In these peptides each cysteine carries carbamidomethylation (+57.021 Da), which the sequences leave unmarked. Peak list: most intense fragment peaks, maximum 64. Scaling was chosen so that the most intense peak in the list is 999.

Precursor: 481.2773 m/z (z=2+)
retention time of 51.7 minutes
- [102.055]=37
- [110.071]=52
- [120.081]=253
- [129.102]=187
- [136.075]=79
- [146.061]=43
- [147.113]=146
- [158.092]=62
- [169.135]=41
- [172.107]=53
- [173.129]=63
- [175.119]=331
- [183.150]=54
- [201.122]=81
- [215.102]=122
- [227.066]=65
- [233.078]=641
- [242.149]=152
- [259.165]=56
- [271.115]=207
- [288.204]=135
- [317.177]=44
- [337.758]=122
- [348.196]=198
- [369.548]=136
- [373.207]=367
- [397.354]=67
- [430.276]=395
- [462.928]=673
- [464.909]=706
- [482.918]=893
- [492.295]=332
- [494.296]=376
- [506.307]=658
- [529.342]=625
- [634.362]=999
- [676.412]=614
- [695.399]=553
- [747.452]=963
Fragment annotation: 175.119 (y1) | 288.204 (y2) | 506.307 (y4) | 634.362 (y5) | 747.452 (y6) | 215.102 (b2) | 158.092 (y1-17) | 120.081 (imm. F)
Top candidate: DVLQFAIR
Reliability: very high, 99%
Mods: none; Elemental formula: C44H72N12O12; Error: +0.8 ppm; Matched intensity: 30%; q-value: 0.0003; Protein match: tRNA/rRNA methyltransferase SpoU type domain-containing protein (CHLRE_07g352300v5, A0A2K3DLD9); Location: 288-295; Neutral mass: 960.540 Da; Residues whose order the peaks leave open: D1-V2, F5-A6

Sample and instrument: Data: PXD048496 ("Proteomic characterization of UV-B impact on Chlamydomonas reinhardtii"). The sample under study is from Chlamydomonas reinhardtii. Sample conditions: material: cells, membrane-enriched pellet; treatment: control (UV-B blocked); time: 16 h; medium: High Salt Medium. Proteolytic enzyme: trypsin. Tandem mass spectra were obtained on Q Exactive HF.